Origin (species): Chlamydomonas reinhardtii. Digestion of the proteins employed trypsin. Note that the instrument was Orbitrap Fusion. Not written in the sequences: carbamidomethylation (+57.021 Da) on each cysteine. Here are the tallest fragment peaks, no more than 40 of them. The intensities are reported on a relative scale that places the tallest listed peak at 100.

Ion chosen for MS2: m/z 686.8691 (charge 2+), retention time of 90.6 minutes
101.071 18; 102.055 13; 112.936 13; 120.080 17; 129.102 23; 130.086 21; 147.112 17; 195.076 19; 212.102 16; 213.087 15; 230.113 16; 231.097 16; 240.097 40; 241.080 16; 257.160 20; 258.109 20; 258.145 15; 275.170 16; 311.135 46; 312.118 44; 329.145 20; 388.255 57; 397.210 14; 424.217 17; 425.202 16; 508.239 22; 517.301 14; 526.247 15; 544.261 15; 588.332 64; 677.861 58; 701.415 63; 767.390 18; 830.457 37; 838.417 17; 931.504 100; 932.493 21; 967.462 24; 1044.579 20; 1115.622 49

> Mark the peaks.
101.071	a1+
102.055	immonium E
129.102	y1-H2O+
130.086	y1-NH3+
147.112	y1+
213.087	internal-TE-H2O
230.113	a2+
231.097	internal-TE
240.097	b2-H2O+
241.080	b2-NH3+
257.160	y2-H2O+
258.109	b2+
258.145	y2-NH3+
275.170	y2+
311.135	b3-H2O+
312.118	b3-NH3+
329.145	b3+
388.255	y3+
424.217	b4-H2O+
425.202	b4-NH3+
517.301	y4+
526.247	b5-NH3+
588.332	y5+
677.861	prec-H2O++
701.415	y6+
767.390	b7-H2O+
830.457	y7+
838.417	b8-H2O+
931.504	y8+
967.462	b9-H2O+
1044.579	y9+
1115.622	y10+

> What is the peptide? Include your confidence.
#1 QEALTELAELQK, 0.99

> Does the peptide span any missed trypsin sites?
None present.

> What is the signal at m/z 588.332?
Ion y5+ is the peak at m/z 588.332: the last 5 residues (AELQK), charge 1+.